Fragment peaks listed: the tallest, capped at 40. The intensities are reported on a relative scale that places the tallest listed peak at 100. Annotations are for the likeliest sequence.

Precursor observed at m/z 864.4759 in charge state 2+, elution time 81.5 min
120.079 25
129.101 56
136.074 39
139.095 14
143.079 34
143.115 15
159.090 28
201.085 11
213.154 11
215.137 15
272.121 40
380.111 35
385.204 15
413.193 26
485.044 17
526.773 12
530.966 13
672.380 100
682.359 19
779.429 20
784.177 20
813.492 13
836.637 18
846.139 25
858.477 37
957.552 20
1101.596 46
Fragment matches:
672.38 → y6
858.48 → y8
957.55 → y9
1101.60 → y11
143.08 → b2
272.12 → b3
385.20 → b4
129.10 → y1-H2O
201.09 → internal AE
413.19 → internal PSLD
Best hit: AAEIELGSVSVPSLDIK, probability 90%
Chemical formula: C76H130N18O27
Error: +1.1 ppm
Bonds covered: 7 of 16
Residues the ladder does not order: E5-L6, G7-S8, S10-V11, P12-K17

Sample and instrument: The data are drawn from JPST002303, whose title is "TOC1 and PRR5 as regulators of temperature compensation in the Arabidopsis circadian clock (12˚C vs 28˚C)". The sample comes from Arabidopsis thaliana. Digest: trypsin. Instrument and fragmentation method: Orbitrap Exploris 480, HCD.